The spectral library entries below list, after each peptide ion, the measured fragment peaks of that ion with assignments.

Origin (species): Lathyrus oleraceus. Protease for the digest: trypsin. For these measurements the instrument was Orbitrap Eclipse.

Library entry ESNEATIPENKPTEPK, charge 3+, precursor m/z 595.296
102.055 : 0.025 "a1"
110.071 : 0.018
126.055 : 0.031
129.102 : 0.064 "y1-H2O"
147.113 : 0.019 "y1"
171.076 : 0.077
173.092 : 0.023 "int AT"
181.061 : 0.035
185.056 : 0.034
187.144 : 0.126 "int TI-CO"
189.087 : 0.050 "a2"
199.071 : 0.063 "b2-H2O"
199.108 : 0.044 "int PT"
202.082 : 0.019 "int SN"
215.139 : 0.018 "int TI"
216.098 : 0.033 "int NE-CO"
217.082 : 0.023 "b2"
226.082 : 0.063 "int NE-H2O"
226.119 : 0.020
226.155 : 0.041 "y2-H2O"
227.103 : 0.052 "int PE"
228.099 : 0.020
243.145 : 0.023 "int NK"
244.093 : 0.099 "int NE"
244.166 : 0.284 "y2"
266.114 : 0.017
268.166 : 0.040
283.105 : 0.016
284.124 : 0.035 "int EAT-H2O"
295.104 : 0.115
302.135 : 0.025 "int EAT"
313.114 : 0.157 "b3-H2O"
315.130 : 0.039 "int NEA"
328.151 : 0.022 "int PTE"
331.126 : 0.024 "b3"
339.131 : 0.018
341.146 : 0.043 "int PEN"
355.198 : 0.023 "y3-H2O"
364.198 : 0.021
381.142 : 0.018
397.209 : 0.017
398.167 : 0.036
407.120 : 0.025
407.228 : 0.028 "y7++"
409.169 : 0.019
414.163 : 0.020
416.178 : 0.023 "int NEAT"
424.147 : 0.021
425.131 : 0.046
442.157 : 0.137 "b4-H2O"
450.164 : 0.036
452.220 : 0.022
464.177 : 0.036
467.190 : 0.020
468.174 : 0.038
469.241 : 0.084 "int PENK"
496.168 : 0.023
511.265 : 0.070 "y9-H2O++"
512.258 : 0.033
513.194 : 0.028 "b5-H2O"
520.275 : 1.000 "y9++"
523.213 : 0.094
561.194 : 0.027
566.257 : 0.038
570.290 : 0.018
571.308 : 0.231 "y5"
576.817 : 0.123 "y10++"
577.772 : 0.022
578.222 : 0.021
579.207 : 0.048
586.278 : 0.028
586.779 : 0.036
593.262 : 0.027
597.221 : 0.042
606.300 : 0.062
614.242 : 0.031 "b6-H2O"
624.310 : 0.064
627.340 : 0.062 "y11++"
654.352 : 0.019 "y12-NH3++"
662.859 : 0.116 "y12++"
663.359 : 0.138 "y12++ 13C"
664.294 : 0.020
667.323 : 0.028
699.401 : 0.029 "y6"
718.375 : 0.018 "y13-H2O++"
718.878 : 0.029 "y13-H2O++ 13C"
727.373 : 0.036 "y13++"
727.882 : 0.044
778.375 : 0.034
779.360 : 0.030
784.399 : 0.019 "y14++"
784.902 : 0.036
796.382 : 0.217
813.445 : 0.115 "y7"
909.464 : 0.022
942.486 : 0.064 "y8"
944.430 : 0.026
1021.527 : 0.029 "y9-H2O"
1039.538 : 0.610 "y9"
1152.622 : 0.023 "y10"
Assignment confidence: 99%

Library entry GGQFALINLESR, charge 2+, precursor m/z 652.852
101.071 : 0.202 "imm. Q"
115.050 : 0.119 "b2"
120.081 : 0.120 "imm. F"
129.065 : 0.045
129.102 : 0.048
132.076 : 0.059
136.076 : 0.049
143.118 : 0.021
147.113 : 0.026
157.133 : 0.015
158.092 : 0.017 "y1-NH3"
159.112 : 0.022
166.086 : 0.019
175.119 : 0.087 "y1"
185.165 : 0.020
186.087 : 0.051 "int GQ"
191.118 : 0.041 "int FA-CO"
199.180 : 0.022
201.123 : 0.014
203.115 : 0.016
215.114 : 0.035 "a3"
219.113 : 0.052 "int FA"
228.134 : 0.036 "int IN"
231.113 : 0.044
243.109 : 0.257 "b3"
248.139 : 0.019 "int QF-CO"
262.151 : 0.181 "y2"
269.125 : 0.057
276.135 : 0.040 "int QF"
277.086 : 0.019
287.175 : 0.017
288.134 : 0.014
301.188 : 0.044
302.150 : 0.014
311.172 : 0.025
314.146 : 0.053
330.146 : 0.025
332.198 : 0.041 "int FAL"
333.156 : 0.028 "int GQF"
341.220 : 0.026 "int LIN"
345.156 : 0.075
347.172 : 0.020 "int QFA"
350.183 : 0.041
356.194 : 0.021
357.179 : 0.015 "int NLE"
362.183 : 0.063 "a4"
365.183 : 0.016
371.173 : 0.028
372.167 : 0.017 "b4-H2O"
375.676 : 0.022
387.168 : 0.037
388.198 : 0.016
390.177 : 0.078 "b4"
391.194 : 0.091 "y3"
415.232 : 0.017
416.194 : 0.151
426.179 : 0.015
427.233 : 0.017
433.221 : 0.054 "a5"
441.215 : 0.018
443.218 : 0.022
444.190 : 0.087 "b5-NH3"
449.193 : 0.066
458.242 : 0.044
461.215 : 0.143 "b5"
463.266 : 0.031
481.715 : 0.015
493.240 : 0.040
500.251 : 0.020
504.278 : 0.103 "y4"
512.252 : 0.029
529.279 : 0.112
546.304 : 0.033 "a6"
556.292 : 0.022 "b6-H2O"
557.273 : 0.051 "b6-NH3"
574.300 : 0.081 "b6"
586.826 : 0.089 "y10-H2O++"
601.296 : 0.057 "y5-NH3"
618.322 : 0.570 "y5"
622.285 : 0.040
629.291 : 0.016
642.363 : 0.019
643.860 : 0.069
685.396 : 0.026
687.390 : 0.024 "b7"
714.377 : 0.018 "y6-NH3"
731.406 : 0.904 "y6"
742.376 : 0.022
746.412 : 0.025
747.390 : 0.016
750.344 : 0.070
827.459 : 0.024 "y7-NH3"
844.490 : 0.974 "y7"
897.377 : 0.016
898.500 : 0.021 "y8-NH3"
901.457 : 0.037
915.527 : 1.000 "y8"
962.425 : 0.017
1026.420 : 0.082
1062.594 : 0.628 "y9"
Assignment confidence: 99%